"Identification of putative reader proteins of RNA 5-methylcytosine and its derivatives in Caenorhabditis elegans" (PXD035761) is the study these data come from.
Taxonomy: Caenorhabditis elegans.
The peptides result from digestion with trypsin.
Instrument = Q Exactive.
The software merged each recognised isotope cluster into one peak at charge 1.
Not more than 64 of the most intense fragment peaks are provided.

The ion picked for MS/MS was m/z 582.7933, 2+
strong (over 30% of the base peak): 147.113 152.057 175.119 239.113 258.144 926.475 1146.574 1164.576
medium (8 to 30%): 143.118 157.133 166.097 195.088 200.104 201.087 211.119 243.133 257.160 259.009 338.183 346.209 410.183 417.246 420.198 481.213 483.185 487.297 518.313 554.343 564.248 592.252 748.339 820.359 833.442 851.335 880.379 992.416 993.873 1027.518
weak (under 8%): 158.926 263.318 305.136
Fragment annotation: 147.113 [y1], 346.209 [y3], 417.246 [y4], 926.475 [y8], 1027.518 [y9], 239.113 [b2], 748.339 [b6], 257.160 [y2-H2O], 258.144 [y2-NH3], 211.119 [a2], 1164.576 [precursor]
Match: HTTNFFAAQK, 99%
Molecular formula: C53H77N15O15
Calculated monoisotopic mass: 1163.5724 Da
Taxon: Caenorhabditis elegans